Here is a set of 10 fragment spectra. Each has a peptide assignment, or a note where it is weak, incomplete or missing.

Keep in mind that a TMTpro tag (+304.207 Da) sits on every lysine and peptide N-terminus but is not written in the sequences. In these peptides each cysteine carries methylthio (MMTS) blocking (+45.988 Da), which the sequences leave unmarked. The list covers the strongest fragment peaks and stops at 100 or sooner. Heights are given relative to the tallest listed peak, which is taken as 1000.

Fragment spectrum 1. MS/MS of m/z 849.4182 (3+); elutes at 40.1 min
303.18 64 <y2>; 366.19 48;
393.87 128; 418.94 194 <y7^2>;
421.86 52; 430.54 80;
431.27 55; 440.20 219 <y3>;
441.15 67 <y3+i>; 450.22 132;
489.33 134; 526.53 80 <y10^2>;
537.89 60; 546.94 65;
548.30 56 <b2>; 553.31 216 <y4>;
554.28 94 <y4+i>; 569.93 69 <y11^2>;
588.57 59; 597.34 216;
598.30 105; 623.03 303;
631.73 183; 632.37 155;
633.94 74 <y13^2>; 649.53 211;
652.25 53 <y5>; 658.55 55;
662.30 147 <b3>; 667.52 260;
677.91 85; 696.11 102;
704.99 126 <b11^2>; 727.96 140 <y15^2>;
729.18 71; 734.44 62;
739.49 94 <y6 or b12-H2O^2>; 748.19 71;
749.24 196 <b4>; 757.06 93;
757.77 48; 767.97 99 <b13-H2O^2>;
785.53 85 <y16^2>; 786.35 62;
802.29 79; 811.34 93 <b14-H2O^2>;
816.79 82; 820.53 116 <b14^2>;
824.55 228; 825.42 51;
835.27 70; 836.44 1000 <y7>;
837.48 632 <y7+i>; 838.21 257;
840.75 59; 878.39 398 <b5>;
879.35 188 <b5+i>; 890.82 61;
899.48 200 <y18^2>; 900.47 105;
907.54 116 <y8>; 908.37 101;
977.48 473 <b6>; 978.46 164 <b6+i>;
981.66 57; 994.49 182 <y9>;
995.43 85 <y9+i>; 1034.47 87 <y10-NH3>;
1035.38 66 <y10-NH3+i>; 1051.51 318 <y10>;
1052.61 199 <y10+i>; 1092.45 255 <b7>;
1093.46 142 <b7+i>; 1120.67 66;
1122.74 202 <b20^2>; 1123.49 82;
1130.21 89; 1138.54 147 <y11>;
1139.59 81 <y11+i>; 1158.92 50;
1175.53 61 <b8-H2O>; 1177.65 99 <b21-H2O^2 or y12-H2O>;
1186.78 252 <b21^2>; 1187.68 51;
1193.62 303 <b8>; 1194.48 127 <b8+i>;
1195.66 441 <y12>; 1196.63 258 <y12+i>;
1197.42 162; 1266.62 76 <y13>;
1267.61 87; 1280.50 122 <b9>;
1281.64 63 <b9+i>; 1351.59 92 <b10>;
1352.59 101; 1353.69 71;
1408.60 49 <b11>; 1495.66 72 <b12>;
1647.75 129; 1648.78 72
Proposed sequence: NENSEVDTSAGSGSAPSVLHQR
Reliability: 0.99
Backbone bonds with an ion: 19 of 21
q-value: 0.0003
Protein: Biorientation of chromosomes in cell division protein 1-like 1 (BOD1L1, Q8NFC6)

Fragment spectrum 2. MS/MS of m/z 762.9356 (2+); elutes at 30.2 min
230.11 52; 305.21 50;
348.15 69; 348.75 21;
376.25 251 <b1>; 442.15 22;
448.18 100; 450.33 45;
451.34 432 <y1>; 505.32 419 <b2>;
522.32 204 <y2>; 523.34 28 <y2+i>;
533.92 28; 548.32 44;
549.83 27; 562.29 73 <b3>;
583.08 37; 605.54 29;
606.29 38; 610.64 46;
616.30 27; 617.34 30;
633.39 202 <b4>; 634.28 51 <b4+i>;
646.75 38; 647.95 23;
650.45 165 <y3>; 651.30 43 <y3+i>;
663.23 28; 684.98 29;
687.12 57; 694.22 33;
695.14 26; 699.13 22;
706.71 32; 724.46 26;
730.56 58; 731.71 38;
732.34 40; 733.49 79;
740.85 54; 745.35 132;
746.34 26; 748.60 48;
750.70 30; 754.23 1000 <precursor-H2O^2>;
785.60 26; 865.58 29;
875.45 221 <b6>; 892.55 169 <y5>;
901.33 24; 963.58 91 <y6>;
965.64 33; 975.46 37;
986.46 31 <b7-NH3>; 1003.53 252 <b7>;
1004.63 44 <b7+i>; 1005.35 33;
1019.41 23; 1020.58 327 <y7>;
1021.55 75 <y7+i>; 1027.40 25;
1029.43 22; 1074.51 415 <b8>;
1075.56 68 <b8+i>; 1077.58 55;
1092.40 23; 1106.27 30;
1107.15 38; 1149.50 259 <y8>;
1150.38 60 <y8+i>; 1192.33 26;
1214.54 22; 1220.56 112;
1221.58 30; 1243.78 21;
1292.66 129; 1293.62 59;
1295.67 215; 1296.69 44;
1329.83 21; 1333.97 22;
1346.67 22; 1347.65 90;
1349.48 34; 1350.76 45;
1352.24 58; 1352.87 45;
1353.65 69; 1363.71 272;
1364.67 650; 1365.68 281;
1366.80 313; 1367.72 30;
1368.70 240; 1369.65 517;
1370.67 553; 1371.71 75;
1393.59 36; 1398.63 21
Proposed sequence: AEGAQNQAK
Reliability: 0.99
Backbone bonds with an ion: 7 of 8
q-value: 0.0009
Protein: Ribosome-binding protein 1 (RRBP1, Q9P2E9)

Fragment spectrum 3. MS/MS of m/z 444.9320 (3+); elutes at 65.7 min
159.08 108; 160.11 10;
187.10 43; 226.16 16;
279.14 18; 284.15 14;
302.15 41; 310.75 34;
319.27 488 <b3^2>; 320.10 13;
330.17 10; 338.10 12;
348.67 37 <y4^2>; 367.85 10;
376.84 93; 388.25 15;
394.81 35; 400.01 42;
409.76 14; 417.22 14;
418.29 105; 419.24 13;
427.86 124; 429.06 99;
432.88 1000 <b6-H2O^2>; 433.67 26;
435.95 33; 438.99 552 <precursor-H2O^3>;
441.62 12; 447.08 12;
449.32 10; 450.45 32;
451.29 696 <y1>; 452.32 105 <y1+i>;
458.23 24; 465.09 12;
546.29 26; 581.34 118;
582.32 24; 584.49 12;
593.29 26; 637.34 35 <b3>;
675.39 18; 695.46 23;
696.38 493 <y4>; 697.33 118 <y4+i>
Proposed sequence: QFGSSAK
Reliability: 0.75
Lower-ranked matches: anything else, probability 0.25

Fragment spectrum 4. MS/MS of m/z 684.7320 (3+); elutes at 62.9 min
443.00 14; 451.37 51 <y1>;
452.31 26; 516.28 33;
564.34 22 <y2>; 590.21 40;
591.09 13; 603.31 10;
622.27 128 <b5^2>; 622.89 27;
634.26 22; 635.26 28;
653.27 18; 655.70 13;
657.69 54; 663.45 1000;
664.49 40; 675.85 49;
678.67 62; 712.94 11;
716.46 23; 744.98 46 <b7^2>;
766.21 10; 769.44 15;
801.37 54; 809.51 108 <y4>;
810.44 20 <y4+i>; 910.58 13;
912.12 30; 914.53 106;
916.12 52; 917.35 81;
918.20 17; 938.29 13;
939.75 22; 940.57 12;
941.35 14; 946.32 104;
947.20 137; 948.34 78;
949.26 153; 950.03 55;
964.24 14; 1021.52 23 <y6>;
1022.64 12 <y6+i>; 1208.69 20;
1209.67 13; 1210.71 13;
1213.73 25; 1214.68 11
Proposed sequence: FKM[+15.9949]PDMNIK
Reliability: 0.90
Backbone bonds with an ion: 4 of 8
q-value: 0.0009
Protein: Neuroblast differentiation-associated protein AHNAK (AHNAK, Q09666)

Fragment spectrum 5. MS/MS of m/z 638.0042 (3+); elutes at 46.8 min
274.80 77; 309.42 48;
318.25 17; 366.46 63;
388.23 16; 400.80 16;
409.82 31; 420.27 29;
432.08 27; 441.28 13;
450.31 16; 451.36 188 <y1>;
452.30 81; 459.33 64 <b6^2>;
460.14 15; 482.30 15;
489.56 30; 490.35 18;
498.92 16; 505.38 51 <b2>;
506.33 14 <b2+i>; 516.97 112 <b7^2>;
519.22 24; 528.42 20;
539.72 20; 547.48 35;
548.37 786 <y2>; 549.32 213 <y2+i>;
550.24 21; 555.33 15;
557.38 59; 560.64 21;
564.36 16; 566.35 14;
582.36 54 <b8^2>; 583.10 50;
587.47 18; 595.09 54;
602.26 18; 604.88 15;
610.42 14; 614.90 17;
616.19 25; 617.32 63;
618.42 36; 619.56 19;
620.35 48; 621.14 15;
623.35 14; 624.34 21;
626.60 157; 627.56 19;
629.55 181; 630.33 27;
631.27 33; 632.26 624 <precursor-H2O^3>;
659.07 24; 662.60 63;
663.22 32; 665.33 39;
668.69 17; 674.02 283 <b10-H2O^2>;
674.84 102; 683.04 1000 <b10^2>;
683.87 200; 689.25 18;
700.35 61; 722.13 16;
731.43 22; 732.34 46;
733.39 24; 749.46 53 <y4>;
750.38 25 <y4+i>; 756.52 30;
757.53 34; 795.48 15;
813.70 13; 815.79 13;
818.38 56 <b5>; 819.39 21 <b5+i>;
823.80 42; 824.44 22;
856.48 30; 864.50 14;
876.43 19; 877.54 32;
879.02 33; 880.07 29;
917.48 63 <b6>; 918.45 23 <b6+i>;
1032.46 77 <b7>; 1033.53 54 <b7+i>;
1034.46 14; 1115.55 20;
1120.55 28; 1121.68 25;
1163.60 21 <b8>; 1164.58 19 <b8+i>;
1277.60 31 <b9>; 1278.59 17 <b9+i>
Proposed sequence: AEPSEVDMNSPK
Reliability: 0.99
Backbone bonds with an ion: 8 of 11
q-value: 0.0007
Protein: Nucleolar RNA helicase 2 (DDX21, Q9NR30)

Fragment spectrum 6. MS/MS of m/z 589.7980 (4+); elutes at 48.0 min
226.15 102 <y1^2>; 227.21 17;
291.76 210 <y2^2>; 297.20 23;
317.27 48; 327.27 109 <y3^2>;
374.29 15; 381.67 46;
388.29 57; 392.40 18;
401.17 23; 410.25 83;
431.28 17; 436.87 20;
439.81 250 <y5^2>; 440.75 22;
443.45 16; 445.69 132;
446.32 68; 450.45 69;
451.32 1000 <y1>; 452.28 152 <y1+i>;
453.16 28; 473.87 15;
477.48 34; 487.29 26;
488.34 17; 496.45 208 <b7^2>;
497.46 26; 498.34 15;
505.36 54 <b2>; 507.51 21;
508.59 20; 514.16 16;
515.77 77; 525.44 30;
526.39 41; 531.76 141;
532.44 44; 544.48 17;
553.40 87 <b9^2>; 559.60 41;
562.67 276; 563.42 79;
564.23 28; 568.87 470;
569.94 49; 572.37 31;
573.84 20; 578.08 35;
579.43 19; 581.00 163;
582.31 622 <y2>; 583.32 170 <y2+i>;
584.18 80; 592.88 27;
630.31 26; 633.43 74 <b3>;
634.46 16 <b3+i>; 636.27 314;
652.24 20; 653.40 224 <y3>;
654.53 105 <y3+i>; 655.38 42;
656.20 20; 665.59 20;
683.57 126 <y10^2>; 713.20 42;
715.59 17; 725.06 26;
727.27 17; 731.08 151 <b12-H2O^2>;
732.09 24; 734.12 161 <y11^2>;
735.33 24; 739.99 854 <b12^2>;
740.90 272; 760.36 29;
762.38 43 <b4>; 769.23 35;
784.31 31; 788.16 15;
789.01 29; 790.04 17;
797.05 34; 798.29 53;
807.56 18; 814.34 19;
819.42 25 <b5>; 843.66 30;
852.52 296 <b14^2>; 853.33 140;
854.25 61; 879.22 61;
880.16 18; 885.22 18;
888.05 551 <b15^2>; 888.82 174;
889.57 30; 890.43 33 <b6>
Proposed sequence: SLQEGATGGHSCPQAMK
Reliability: 0.99
Backbone bonds with an ion: 11 of 16
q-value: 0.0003
Protein: ALK tyrosine kinase receptor (ALK, Q9UM73)

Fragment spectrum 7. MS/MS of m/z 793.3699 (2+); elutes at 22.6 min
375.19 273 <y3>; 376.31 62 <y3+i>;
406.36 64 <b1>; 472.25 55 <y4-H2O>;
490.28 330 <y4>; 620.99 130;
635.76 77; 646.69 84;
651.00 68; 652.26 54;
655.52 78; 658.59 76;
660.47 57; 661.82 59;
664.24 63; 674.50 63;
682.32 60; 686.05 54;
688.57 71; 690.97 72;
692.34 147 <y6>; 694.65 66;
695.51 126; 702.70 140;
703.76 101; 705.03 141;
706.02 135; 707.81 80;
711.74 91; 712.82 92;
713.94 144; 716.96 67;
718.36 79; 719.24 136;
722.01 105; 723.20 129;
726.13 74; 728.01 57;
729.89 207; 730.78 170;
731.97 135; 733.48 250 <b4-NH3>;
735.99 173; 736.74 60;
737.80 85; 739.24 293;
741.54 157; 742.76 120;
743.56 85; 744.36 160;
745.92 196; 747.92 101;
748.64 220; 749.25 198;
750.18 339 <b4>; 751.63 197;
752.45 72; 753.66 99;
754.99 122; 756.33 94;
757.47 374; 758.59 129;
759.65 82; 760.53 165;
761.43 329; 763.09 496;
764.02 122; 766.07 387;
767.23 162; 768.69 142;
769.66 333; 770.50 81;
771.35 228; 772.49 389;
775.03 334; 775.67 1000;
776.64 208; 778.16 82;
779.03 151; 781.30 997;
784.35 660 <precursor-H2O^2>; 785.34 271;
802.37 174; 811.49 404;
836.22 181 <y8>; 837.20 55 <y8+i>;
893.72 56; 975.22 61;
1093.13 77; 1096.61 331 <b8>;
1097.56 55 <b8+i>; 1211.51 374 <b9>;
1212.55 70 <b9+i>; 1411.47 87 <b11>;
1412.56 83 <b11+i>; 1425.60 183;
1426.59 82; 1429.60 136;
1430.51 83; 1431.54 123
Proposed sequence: TSQEGSSDDAER
Reliability: 0.98
Backbone bonds with an ion: 6 of 11
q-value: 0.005
Protein: Transcriptional regulator ATRX (ATRX, P46100)

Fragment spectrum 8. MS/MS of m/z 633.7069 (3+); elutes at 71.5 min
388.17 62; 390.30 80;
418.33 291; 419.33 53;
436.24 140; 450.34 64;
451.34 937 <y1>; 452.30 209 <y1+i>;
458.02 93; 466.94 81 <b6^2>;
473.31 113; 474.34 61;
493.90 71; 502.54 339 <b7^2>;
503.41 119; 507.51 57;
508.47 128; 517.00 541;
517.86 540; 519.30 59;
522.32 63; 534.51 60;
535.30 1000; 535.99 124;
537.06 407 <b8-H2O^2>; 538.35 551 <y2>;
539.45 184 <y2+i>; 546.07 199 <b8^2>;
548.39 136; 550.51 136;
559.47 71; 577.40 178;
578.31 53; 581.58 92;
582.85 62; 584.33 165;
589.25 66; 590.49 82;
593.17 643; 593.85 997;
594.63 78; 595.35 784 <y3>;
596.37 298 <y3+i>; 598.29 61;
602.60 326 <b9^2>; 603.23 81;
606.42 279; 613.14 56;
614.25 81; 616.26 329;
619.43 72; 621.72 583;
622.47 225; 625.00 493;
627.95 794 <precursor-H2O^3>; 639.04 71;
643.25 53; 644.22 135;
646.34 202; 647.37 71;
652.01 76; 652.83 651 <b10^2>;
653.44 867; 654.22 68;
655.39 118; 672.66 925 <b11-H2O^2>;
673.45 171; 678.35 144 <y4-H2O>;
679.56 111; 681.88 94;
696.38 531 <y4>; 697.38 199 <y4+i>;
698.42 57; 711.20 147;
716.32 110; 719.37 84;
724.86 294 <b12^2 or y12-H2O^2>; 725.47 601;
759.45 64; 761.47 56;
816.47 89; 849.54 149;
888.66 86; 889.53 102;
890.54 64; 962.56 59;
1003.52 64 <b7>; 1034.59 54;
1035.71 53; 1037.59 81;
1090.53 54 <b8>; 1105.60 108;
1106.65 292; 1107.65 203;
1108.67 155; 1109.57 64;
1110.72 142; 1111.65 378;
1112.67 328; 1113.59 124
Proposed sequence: QILDSAASLTGSK
Reliability: 0.99
Backbone bonds with an ion: 7 of 12
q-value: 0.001
Protein: Proliferation marker protein Ki-67 (MKI67, P46013)

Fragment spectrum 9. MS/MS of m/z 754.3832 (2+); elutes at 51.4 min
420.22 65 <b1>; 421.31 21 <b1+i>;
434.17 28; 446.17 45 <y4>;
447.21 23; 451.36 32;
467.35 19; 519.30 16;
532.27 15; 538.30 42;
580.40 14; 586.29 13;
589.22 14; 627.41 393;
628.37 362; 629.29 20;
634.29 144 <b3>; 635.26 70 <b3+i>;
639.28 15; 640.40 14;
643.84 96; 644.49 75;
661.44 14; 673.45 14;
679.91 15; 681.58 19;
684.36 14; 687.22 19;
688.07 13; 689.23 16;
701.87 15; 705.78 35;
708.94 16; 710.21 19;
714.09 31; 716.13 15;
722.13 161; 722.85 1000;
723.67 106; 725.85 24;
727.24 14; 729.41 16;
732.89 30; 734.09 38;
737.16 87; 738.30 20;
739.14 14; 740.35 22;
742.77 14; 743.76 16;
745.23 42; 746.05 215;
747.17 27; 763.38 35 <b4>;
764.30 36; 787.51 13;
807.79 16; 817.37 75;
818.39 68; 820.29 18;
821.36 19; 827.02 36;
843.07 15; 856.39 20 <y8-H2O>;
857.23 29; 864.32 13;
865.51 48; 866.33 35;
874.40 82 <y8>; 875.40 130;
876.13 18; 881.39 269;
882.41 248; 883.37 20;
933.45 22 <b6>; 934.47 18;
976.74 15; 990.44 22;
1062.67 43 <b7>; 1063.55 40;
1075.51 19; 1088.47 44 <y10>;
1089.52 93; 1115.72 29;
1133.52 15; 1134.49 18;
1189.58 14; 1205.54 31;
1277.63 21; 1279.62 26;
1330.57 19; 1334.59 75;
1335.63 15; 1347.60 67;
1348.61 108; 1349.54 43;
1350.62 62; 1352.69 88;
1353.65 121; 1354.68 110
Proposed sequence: DVDEGLEAAER
Reliability: 0.90
Backbone bonds with an ion: 5 of 10
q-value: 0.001
Protein: Acetyl-CoA carboxylase 2 (ACACB, O00763)

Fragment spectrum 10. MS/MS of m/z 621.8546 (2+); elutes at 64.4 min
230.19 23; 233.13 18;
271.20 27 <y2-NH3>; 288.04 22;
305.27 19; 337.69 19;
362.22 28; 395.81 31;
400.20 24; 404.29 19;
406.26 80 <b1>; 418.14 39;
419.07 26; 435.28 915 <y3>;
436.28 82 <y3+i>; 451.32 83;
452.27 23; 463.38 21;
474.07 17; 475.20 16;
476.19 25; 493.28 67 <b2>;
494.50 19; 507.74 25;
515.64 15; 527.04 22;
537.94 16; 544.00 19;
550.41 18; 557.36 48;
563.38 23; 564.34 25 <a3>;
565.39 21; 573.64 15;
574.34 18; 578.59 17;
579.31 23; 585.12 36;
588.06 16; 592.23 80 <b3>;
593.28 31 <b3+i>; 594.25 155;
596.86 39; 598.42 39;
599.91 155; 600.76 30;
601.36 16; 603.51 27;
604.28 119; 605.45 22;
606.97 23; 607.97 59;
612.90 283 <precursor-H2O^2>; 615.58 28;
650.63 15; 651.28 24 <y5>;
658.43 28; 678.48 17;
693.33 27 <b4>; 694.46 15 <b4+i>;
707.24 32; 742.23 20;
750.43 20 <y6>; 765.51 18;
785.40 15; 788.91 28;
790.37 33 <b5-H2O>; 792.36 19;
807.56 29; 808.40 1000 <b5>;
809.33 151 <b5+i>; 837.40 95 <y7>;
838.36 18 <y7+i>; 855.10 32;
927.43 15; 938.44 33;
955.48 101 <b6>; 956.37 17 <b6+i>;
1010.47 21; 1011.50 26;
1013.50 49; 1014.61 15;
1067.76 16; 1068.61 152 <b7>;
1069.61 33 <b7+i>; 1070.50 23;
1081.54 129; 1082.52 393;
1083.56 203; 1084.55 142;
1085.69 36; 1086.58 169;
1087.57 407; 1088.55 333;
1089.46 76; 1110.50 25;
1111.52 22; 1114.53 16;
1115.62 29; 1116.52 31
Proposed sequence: TSVTDFLR
Reliability: 0.99
Backbone bonds with an ion: 7 of 7
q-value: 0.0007
Protein: pre-rRNA 2'-O-ribose RNA methyltransferase FTSJ3 (FTSJ3, Q8IY81)

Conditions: Sample species: Homo sapiens. The study used BioID proximity labelling to identify proteins near the receptor tyrosine kinase ALK in neuroblastoma cells. Cells expressing inducible ALK-BirA* fusions were stimulated with ALKAL ligands with or without the ALK inhibitor lorlatinib. Biotinylated proteins were pulled down and quantified by TMT multiplexing. Conditions of this sample: strain: neuroblastoma cell line expressing inducible ALK-BirA*; material: cells; extract: streptavidin pull-down of biotinylated proteins. Protein cleavage by trypsin. Instrument = Orbitrap Fusion Lumos; fragmentation = CID. Fragment m/z values are accurate only to about 0.5.